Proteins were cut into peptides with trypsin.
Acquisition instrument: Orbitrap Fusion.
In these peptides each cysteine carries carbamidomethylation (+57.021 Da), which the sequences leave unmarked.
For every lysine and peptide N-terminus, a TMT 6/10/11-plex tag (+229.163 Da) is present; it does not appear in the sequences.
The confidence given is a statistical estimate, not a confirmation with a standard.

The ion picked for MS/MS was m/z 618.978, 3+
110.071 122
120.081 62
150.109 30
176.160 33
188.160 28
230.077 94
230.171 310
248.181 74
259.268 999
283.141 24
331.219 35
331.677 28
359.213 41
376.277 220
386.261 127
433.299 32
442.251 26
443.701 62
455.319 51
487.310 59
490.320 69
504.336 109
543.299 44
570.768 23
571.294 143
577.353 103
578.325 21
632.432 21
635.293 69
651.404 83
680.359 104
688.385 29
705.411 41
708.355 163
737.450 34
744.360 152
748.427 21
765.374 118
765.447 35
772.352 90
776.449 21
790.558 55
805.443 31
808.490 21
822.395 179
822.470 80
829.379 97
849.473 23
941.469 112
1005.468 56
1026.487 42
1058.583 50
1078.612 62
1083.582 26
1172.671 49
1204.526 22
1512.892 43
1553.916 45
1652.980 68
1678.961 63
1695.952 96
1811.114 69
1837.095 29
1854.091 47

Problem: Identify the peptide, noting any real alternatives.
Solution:
* EM[Oxidation]EHGGFGNFQK 99%

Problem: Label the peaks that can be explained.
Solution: 110.071 imm. H; 120.081 imm. F; 230.171 cleaved tag; 331.219 a1; 359.213 b1; 376.277 y1; 442.251 b2-CH4SO; 443.701 b6 2+; 487.310 y2-NH3; 504.336 y2; 571.294 b3-CH4SO; 635.293 b3; 651.404 y3; 708.355 b4-CH4SO; 744.360 a4; 748.427 y4-NH3; 765.374 b5-CH4SO; 765.447 y4; 772.352 b4; 805.443 y5-NH3; 822.395 b6-CH4SO; 822.470 y5; 829.379 b5; 1026.487 b8-CH4SO; 1083.582 y8; 1204.526 b9

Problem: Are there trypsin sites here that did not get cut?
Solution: The peptide contains none.

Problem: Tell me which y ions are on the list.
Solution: y1, y2, y3, y4, y5 and y8.

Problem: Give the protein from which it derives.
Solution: Probable NADH-dependent butanol dehydrogenase 2 (yugK, O05240), residues 365 to 376.